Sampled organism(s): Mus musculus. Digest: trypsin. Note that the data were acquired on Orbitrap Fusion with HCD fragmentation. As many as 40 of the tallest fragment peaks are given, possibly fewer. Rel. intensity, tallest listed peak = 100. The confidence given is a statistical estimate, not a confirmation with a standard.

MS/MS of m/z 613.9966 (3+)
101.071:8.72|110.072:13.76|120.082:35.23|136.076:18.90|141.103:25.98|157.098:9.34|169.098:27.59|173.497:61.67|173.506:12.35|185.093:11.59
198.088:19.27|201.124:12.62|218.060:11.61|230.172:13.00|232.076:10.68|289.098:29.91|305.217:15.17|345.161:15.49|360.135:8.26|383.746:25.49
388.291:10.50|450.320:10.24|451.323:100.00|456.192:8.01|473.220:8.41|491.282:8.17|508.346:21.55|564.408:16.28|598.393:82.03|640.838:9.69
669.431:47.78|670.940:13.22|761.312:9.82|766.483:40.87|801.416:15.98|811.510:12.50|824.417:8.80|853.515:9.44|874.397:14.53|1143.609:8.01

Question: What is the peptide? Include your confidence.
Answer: GC[Carbamidomethyl]ALQC[Carbamidomethyl]AILSPAFK[TMTpro] - almost certain

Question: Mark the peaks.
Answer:
* 451.323 = y1
* 598.393 = y2
* 669.431 = y3
* 766.483 = y4
* 120.082 = F immonium
* 289.098 = b3
* 169.098 = int(PA)
* 141.103 = int(PA-CO)
* 383.746 = y4(2+)
* 345.161 = int(C[Carbamidomethyl]AL)
* 305.217 = whole tag
* 874.397 = b8
* 201.124 = int(LS)
* 218.060 = b2
* 185.093 = int(SP)
* 232.076 = int(C[Carbamidomethyl]A)
* 761.312 = b7
* 853.515 = y5
* 157.098 = int(SP-CO)
* 101.071 = Q immonium
* 473.220 = int(C[Carbamidomethyl]ALQ)
* 360.135 = int(QC[Carbamidomethyl]A)

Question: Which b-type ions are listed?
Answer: b2, b3, b7 and b8.

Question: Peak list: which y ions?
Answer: y1, y2, y3, y4 and y5.

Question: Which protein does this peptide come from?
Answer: Heat shock 70 kDa protein 4L (Hspa4l, P48722), residues 375 to 388 (shared; other genes: 2).

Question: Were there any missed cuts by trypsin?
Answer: No missed sites.